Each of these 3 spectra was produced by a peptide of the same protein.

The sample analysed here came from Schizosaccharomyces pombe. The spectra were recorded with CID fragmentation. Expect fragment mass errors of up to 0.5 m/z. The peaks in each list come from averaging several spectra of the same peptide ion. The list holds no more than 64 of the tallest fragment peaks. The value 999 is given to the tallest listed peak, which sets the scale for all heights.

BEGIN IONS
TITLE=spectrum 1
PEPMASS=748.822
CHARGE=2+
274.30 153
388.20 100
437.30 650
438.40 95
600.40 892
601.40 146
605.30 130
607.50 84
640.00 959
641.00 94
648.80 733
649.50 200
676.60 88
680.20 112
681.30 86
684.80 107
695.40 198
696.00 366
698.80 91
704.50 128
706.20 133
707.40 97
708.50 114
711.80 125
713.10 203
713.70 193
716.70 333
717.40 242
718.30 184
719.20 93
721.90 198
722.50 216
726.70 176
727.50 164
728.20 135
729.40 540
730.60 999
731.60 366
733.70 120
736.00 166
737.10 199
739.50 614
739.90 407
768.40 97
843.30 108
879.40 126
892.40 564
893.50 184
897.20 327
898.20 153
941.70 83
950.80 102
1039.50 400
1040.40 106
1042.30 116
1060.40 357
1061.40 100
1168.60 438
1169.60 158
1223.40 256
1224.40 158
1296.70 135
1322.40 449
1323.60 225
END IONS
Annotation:
mz,ion
274.30,y(2)
437.30,y(3)
600.40,y(4)
729.40,y(5)
892.40,y(6)
1039.50,y(7)
1168.60,y(8)
1296.70,y(9)
648.80,y(9)(2+)
605.30,b(5)
768.40,b(6)
897.20,b(7)
1060.40,b(8)
1223.40,b(9)
1322.40,b(10)
879.40,b(7)-H2O
1042.30,b(8)-H2O
739.50,parent-H2O(2+)
438.40,y(3) 13C
601.40,y(4) 13C
893.50,y(6) 13C
898.20,b(7) 13C
1040.40,y(7) 13C
1061.40,b(8) 13C
1169.60,y(8) 13C
1224.40,b(9) 13C
1323.60,b(10) 13C
Match: AEQEM[Oxidation]YEYYVR (99%)

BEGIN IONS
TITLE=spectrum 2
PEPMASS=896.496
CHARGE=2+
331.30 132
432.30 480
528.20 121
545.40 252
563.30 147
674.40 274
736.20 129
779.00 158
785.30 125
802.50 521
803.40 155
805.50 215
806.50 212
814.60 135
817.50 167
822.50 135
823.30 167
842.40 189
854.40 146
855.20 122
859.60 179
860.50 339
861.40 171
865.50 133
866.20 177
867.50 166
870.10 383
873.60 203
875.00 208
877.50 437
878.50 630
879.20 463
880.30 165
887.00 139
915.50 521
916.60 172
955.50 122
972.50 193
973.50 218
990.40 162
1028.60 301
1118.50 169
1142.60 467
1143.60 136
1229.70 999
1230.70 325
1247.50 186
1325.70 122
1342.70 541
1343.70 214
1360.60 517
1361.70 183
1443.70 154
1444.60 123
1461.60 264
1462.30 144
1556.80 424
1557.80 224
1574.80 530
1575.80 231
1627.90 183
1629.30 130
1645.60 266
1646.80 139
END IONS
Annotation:
mz,ion
331.30,y(3)
432.30,y(4)
545.40,y(5)
674.40,y(6)
802.50,y(7)
915.50,y(8)
1028.60,y(9)
1142.60,y(10)
1229.70,y(11)
1342.70,y(12)
817.50,y(14)(2+)
563.30,b(5)
877.50,b(8)
990.40,b(9)
1118.50,b(10)
1247.50,b(11)
1360.60,b(12)
1461.60,b(13)
1574.80,b(14)
1325.70,y(12)-NH3
972.50,b(9)-H2O
973.50,b(9)-NH3
1443.70,b(13)-H2O
1556.80,b(14)-H2O
1627.90,b(15)-H2O
736.20,a(7) or y(13)(2+)
803.40,y(7) 13C
916.60,y(8) 13C
1143.60,y(10) 13C
1230.70,y(11) 13C
1343.70,y(12) 13C
1361.70,b(12) 13C
1444.60,b(13)-H2O 13C
1575.80,b(14) 13C
Match: GTYQLSNLLQELTLAK (99%)

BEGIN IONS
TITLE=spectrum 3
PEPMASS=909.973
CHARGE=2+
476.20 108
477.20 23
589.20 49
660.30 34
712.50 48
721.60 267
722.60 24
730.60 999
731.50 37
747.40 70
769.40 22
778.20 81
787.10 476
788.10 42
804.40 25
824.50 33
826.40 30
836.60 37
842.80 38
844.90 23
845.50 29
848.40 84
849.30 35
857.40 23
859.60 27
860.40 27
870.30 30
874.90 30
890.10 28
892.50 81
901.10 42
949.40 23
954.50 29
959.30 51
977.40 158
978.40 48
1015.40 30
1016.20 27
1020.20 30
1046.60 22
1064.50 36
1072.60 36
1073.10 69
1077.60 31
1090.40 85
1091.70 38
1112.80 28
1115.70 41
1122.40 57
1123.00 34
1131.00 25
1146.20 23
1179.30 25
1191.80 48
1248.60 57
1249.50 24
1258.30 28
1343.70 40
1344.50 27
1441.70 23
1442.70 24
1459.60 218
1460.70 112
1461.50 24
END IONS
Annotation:
mz,ion
476.20,y(3)
589.20,y(4)
660.30,y(5)
747.40,y(6)
848.40,y(7)
977.40,y(8)
1090.40,y(9)
1248.60,y(11)
1459.60,y(13)
730.60,y(13)(2+)
787.10,y(14)(2+)
1343.70,b(13)
1441.70,y(13)-H2O
1442.70,y(13)-NH3
721.60,y(13)-H2O(2+)
824.50,b(8)-H2O
954.50,b(9)-NH3
477.20,y(3) 13C
849.30,y(7) 13C
978.40,y(8) 13C
1249.50,y(11) 13C
1344.50,b(13) 13C
1460.70,y(13) 13C
Match: FVLPNGTIETSAIWDR (99%)

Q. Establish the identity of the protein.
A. Cytosolic neutral trehalase (ntp1, O42893).

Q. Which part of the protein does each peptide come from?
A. GTYQLSNLLQELTLAK (131-146), AEQEMYEYYVR (212-222), FVLPNGTIETSAIWDR (497-512).

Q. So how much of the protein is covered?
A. 43 out of 735 residues (6%).